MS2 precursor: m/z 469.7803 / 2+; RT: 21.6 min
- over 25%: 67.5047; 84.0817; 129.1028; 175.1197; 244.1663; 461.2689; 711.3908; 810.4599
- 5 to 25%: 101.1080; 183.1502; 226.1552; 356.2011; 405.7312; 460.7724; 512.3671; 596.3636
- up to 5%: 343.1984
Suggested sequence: KVDGHVKR (99%)
PTMs: none; Precursor error: +0.3 ppm; Explained intensity: 62%; Protein's organism: Pseudomonas putida; Order taken from the database: G4-K7
Interpreted peaks: 84.0817: Imm-K-NH3 | 101.1080: a1 | 175.1197: y1 | 343.1984: b3 | 356.2011: y6 2+ | 405.7312: y7 2+ | 460.7724: precursor-H2O 2+ | 461.2689: precursor-NH3 2+ | 596.3636: y5 | 711.3908: y6 | 810.4599: y7

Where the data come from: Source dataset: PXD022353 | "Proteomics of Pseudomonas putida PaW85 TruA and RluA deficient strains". Organism: Pseudomonas putida KT2440. Sample details: strain: PaW85 (KT2440 isogenic); material: whole cells; genotype: rluA deletion; medium: M9 glucose + casamino acids; time: mid-log phase. Protease used: trypsin. The instrument used was LTQ Orbitrap XL.